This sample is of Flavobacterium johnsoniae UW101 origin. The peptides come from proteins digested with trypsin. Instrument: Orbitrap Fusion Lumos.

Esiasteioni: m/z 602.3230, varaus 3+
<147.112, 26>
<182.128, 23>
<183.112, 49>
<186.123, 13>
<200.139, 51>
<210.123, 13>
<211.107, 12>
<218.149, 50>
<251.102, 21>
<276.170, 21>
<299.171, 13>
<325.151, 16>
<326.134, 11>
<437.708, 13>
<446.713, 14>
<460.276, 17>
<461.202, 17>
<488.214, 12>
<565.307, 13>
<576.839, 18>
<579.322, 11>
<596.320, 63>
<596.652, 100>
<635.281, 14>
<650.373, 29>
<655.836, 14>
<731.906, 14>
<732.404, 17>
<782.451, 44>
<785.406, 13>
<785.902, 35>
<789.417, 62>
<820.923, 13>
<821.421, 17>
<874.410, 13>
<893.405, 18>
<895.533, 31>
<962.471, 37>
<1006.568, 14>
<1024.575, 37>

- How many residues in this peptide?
  Residues: 15.

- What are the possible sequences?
  1. QVDYFKEIGKHLEAK	99%

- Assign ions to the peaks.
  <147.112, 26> y1
<182.128, 23> ?
<183.112, 49> ?
<186.123, 13> internal GK
<200.139, 51> a2
<210.123, 13> b2-H2O
<211.107, 12> b2-NH3
<218.149, 50> y2
<251.102, 21> ?
<276.170, 21> internal FK
<299.171, 13> y5^2
<325.151, 16> b3-H2O
<326.134, 11> b3-NH3
<437.708, 13> ?
<446.713, 14> b7-H2O^2
<460.276, 17> y4
<461.202, 17> ?
<488.214, 12> b4-H2O
<565.307, 13> ?
<576.839, 18> y10^2
<579.322, 11> y5-H2O
<596.320, 63> prec-H2O^3
<596.652, 100> prec-NH3^3
<635.281, 14> b5-H2O
<650.373, 29> y11^2
<655.836, 14> ?
<731.906, 14> y12^2
<732.404, 17> y12^2 13C
<782.451, 44> y7
<785.406, 13> b13-H2O^2
<785.902, 35> b13-NH3^2
<789.417, 62> y13^2
<820.923, 13> b14-H2O^2
<821.421, 17> b14-NH3^2
<874.410, 13> ?
<893.405, 18> b7-NH3
<895.533, 31> y8
<962.471, 37> ?
<1006.568, 14> y9-H2O
<1024.575, 37> y9

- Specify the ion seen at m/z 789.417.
  The peak at m/z 789.417 belongs to y13^2, i.e. the last 13 residues (DYFKEIGKHLEAK), charge 2+.

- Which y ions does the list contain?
  y1, y2, y4, y5, y7, y8, y9, y10, y11, y12 and y13.